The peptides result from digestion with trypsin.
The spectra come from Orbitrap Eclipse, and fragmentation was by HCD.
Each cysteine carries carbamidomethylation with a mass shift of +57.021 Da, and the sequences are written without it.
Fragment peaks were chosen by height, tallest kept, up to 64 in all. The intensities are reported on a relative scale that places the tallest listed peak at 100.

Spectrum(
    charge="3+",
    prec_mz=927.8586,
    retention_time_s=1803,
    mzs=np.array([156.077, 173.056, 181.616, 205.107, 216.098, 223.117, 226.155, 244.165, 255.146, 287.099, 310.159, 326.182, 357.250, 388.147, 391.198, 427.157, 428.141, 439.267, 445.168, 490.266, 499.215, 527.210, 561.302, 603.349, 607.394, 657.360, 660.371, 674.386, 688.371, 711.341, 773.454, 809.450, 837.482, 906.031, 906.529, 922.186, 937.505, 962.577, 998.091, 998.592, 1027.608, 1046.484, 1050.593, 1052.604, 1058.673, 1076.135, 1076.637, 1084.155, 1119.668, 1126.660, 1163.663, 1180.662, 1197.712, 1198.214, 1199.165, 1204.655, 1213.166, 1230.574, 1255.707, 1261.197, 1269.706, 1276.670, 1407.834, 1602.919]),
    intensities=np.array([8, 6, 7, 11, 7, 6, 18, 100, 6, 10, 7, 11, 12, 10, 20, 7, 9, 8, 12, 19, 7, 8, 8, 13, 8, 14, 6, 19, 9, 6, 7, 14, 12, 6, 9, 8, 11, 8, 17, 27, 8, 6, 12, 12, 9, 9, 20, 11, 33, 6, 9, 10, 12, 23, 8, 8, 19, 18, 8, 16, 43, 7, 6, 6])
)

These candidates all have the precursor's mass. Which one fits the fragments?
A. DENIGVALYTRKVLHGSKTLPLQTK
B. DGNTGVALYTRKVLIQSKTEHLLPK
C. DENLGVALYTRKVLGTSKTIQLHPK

Choose B, DGNTGVALYTRKVLIQSKTEHLLPK. Matched b and y ions per candidate: 0 for A, 18 for B and 2 for C.

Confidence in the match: 99%
Fragment matches:
- y2, 244.165
- y3, 357.250
- y5, 607.394
- y7, 837.482
- y9, 1052.604
- y10, 1180.662
- y17 2+, 1027.608
- y18 2+, 1084.155
- y19 2+, 1119.668
- y21 2+, 1197.712
- b2, 173.056
- b3, 287.099
- b4, 388.147
- b5, 445.168
- b12, 1276.670
- b13 2+, 688.371
- b22 2+, 1213.166
- b23 2+, 1269.706
- y2-H2O, 226.155
- b5-H2O, 427.157
- b5-NH3, 428.141
- b6-NH3, 527.210
- b22-NH3 2+, 1204.655
- b23-NH3 2+, 1261.197
- precursor-NH3 3+, 922.186
- internal NT, 216.098
- y21 2+ M+1, 1198.214